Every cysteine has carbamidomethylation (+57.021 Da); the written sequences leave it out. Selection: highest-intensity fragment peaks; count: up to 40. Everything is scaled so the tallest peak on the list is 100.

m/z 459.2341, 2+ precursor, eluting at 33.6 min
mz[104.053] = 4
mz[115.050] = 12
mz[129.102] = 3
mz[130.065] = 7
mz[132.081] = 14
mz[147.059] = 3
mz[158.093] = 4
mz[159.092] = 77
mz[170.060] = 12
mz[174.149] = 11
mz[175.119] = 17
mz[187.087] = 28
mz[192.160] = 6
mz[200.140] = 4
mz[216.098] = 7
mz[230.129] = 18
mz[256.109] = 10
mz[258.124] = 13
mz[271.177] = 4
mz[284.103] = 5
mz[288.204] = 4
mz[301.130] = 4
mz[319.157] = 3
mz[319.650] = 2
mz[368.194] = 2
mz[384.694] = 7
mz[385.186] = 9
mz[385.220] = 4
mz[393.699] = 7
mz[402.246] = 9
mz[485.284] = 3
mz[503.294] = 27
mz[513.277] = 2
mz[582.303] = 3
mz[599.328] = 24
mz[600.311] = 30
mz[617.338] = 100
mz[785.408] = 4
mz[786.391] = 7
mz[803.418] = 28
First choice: (carb)-AWNTNLR (confident)
Chemical formula: C39H60N14O12
Precursor error: +2.3 ppm
Explained intensity: 69%
Backbone bonds with an ion: 6 of 6
Species: Homo sapiens
Precursor neutral mass: 916.454 Da
Residues whose order the peaks leave open: none
Ion assignments: 115.050: b1+, 158.093: y1-NH3+, 159.092: W immonium, 175.119: y1+, 216.098: internal NT, 271.177: y2-NH3+, 288.204: y2+, 301.130: b2+, 385.220: y3-NH3+, 393.699: y6-NH3++, 402.246: y3+, 485.284: y4-H2O+, 503.294: y4+, 599.328: y5-H2O+, 600.311: y5-NH3+, 617.338: y5+, 785.408: y6-H2O+, 786.391: y6-NH3+, 803.418: y6+

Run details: Biological source: Homo sapiens. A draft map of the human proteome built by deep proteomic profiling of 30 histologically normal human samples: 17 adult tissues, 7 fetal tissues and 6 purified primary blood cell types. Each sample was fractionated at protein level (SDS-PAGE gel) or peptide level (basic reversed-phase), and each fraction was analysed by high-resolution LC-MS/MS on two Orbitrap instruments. Sample details: clinical group: histologically normal; time: adult; material: esophagus; extract: basic reversed-phase peptide fractionation; method: basic reversed-phase fractionation, LTQ Orbitrap Velos; fraction: 04. Digestion was done with trypsin. The fragments were produced by HCD.